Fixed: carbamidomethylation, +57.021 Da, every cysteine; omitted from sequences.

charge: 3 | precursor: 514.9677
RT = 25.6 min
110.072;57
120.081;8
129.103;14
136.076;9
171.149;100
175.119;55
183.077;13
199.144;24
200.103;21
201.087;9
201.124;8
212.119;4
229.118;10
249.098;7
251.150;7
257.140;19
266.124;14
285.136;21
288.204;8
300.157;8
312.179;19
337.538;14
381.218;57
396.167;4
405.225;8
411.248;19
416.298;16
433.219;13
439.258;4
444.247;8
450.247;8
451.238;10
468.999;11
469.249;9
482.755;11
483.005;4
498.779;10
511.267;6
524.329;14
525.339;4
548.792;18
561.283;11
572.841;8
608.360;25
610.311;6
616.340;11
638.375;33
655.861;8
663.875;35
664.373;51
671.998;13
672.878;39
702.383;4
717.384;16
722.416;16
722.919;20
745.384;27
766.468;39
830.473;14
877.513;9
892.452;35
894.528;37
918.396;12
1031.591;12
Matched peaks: 175.12 [y1] | 312.18 [y2] | 411.25 [y3] | 524.33 [y4] | 638.38 [y5] | 766.47 [y6] | 894.53 [y7] | 1031.59 [y8] | 572.84 [y9 2+] | 608.36 [y10 2+] | 672.88 [y11 2+] | 722.42 [y12 2+] | 199.14 [b2] | 439.26 [y7-NH3 2+] | 663.88 [y11-H2O 2+] | 664.37 [y11-NH3 2+] | 381.22 [b4-H2O] | 171.15 [a2] | 183.08 [EA-H2O internal] | 201.09 [EA internal] | 201.12 [VE-CO internal] | 229.12 [VE internal] | 251.15 [LH internal] | 266.12 [HQ internal] | 300.16 [VEA internal] | 450.25 [ALHQ internal] | 110.07 [imm H] | 722.92 [y12 2+ isotope]
Proposed sequence: VVEALHQKNIVHR
Certainty: very strong
Precursor mass error: +1.4 ppm
Explained intensity: 64%
Backbone bonds with an ion: 12 of 12
Neutral mass: 1541.881 Da

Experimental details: The biological source of the sample is Homo sapiens. Proteolysis was carried out with trypsin. Fragmented using HCD.